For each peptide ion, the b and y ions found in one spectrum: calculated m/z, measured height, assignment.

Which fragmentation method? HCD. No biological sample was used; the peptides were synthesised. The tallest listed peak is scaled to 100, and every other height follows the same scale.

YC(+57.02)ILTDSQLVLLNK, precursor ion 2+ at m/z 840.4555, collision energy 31
147.11  4 "y1"
261.16  21 "y2"
324.10  100 "b2"
374.24  17 "y3"
437.19  36 "b3"
487.32  35 "y4"
550.27  5 "b4"
586.39  11 "y5"
651.32  1 "b5"
699.48  7 "y6"
827.53  3 "y7"
914.57  13 "y8"
981.43  2 "b8"
1029.59  18 "y9"
1094.52  2 "b9"
1130.64  41 "y10"
1243.73  33 "y11"
1356.81  19 "y12"

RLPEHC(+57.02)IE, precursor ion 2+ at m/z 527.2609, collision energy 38
148.06  6 "y1"
261.14  9 "y2"
270.19  10 "b2"
317.18  65 "b5 2+"
367.25  1 "b3"
397.19  70 "b6 2+"
421.18  4 "y3"
453.73  5 "b7 2+"
496.29  88 "b4"
558.23  5 "y4"
633.35  100 "b5"
784.33  2 "y6"
793.38  15 "b6"

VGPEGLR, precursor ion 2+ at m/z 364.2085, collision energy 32
157.10  12 "b2"
175.12  21 "y1"
254.15  2 "b3"
286.16  80 "y5 2+"
288.20  3 "y2"
314.67  5 "y6 2+"
345.22  73 "y3"
474.27  92 "y4"
571.32  41 "y5"
628.34  100 "y6"

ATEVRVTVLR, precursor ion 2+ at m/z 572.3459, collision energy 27
173.09  7 "b2"
175.12  47 "y1"
288.20  3 "y2"
302.13  3 "b3"
372.25  2 "y6 2+"
387.27  2 "y3"
421.78  100 "y7 2+"
428.75  2 "b8 2+"
485.29  2 "b9 2+"
486.30  2 "y8 2+"
488.32  7 "y4"
536.83  2 "y9 2+"
557.30  6 "b5"
587.39  10 "y5"
656.37  2 "b6"
757.42  5 "b7"
856.49  13 "b8"
969.57  29 "b9"

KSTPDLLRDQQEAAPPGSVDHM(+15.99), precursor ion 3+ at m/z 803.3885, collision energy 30
166.05  52 "y1"
216.13  9 "b2"
303.11  39 "y2"
317.18  22 "b3"
379.66  13 "y7 2+"
418.14  17 "y3"
428.19  100 "y8 2+"
642.35  9 "b6"
661.26  9 "y6"
706.36  30 "b12 2+"
741.88  35 "b13 2+"
758.31  39 "y7"
777.40  65 "b14 2+"
825.93  13 "b15 2+"
855.37  96 "y8"
926.40  13 "y9"
940.45  9 "y17 2+"
1026.56  13 "b9"
1046.49  52 "y19 2+"
1053.53  13 "b20 2+"
1097.02  9 "y20 2+"
1140.53  30 "y21 2+"

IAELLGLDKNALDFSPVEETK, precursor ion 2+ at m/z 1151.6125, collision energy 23
248.16  31 "y2"
314.17  21 "b3"
377.20  19 "y3"
427.26  32 "b4"
506.25  30 "y4"
540.34  20 "b5"
597.36  21 "b6"
702.37  69 "y6"
710.44  22 "b7"
789.40  49 "y7"
825.47  33 "b8"
881.95  26 "y16 2+"
936.47  100 "y8"
953.57  17 "b9"
995.03  41 "y18 2+"
1051.49  40 "y9"
1059.55  18 "y19 2+"
1067.61  12 "b10"
1078.56  21 "b20 2+"
1138.65  18 "b11"
1164.58  20 "y10"
1235.62  20 "y11"
1251.73  38 "b12"
1349.66  43 "y12"
1366.76  87 "b13"
1477.75  36 "y13"
1513.83  27 "b14"
1592.78  18 "y14"
1600.86  38 "b15"

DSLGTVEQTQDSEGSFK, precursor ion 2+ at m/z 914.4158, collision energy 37
147.11  35 "y1"
203.07  39 "b2"
294.18  43 "y2"
373.17  31 "b4"
381.21  22 "y3"
438.23  91 "y4"
474.22  19 "b5"
567.28  43 "y5"
654.31  100 "y6"
769.34  68 "y7"
897.39  39 "y8"
998.44  88 "y9"
1126.50  26 "y10"
1255.54  59 "y11"
1354.61  36 "y12"

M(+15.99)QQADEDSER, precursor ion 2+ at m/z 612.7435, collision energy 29
175.12  8 "y1"
276.10  68 "b2"
391.19  23 "y3"
404.16  30 "b3"
475.20  15 "b4"
506.22  23 "y4"
635.26  23 "y5"
750.29  51 "y6"
821.33  100 "y7"
949.39  92 "y8"
1077.44  6 "y9"

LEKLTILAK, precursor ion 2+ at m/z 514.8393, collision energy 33
147.11  49 "y1"
218.15  51 "y2"
243.13  43 "b2"
293.18  1 "b5 2+"
331.23  35 "y3"
349.73  1 "b6 2+"
371.23  13 "b3"
393.78  69 "y7 2+"
444.32  21 "y4"
458.30  19 "y8 2+"
484.31  22 "b4"
545.37  64 "y5"
585.36  19 "b5"
658.45  98 "y6"
698.44  21 "b6"
786.54  100 "y7"
811.53  6 "b7"
882.57  4 "b8"
915.59  33 "y8"

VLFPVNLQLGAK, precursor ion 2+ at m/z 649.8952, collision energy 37
147.11  9 "y1"
213.16  100 "b2"
218.15  4 "y2"
275.17  17 "y3"
315.20  6 "y6 2+"
360.23  2 "b3"
388.26  27 "y4"
470.28  40 "y9 2+"
516.31  18 "y5"
543.82  7 "y10 2+"
629.40  19 "y6"
743.44  64 "y7"
842.51  36 "y8"
939.56  66 "y9"
1086.63  13 "y10"

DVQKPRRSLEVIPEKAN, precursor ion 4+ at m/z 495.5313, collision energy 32
133.06  6 "y1"
204.10  3 "y2"
215.10  4 "b2"
279.65  27 "y5 2+"
332.19  12 "y3"
403.89  16 "b10 3+"
436.92  12 "b11 3+"
461.24  7 "y4"
474.61  5 "b12 3+"
484.28  2 "b8 2+"
546.32  2 "y14 3+"
558.29  64 "y5"
589.01  22 "y15 3+"
605.34  75 "b10 2+"
616.35  3 "b16 3+"
622.03  2 "y16 3+"
654.87  100 "b11 2+"
671.37  1 "y6"
711.41  23 "b12 2+"
824.46  5 "b14 2+"

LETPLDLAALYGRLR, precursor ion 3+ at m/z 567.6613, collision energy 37
175.12  19 "y1"
243.13  45 "b2"
344.18  6 "b3"
424.76  4 "y7 2+"
460.28  12 "y8 2+"
501.33  4 "y4"
516.82  64 "y9 2+"
574.33  46 "y10 2+"
630.87  39 "y11 2+"
664.39  6 "y5"
679.40  100 "y12 2+"
729.92  49 "y13 2+"
777.47  8 "y6"
794.45  16 "y14 2+"
848.51  8 "y7"
919.55  7 "y8"
1147.66  4 "y10"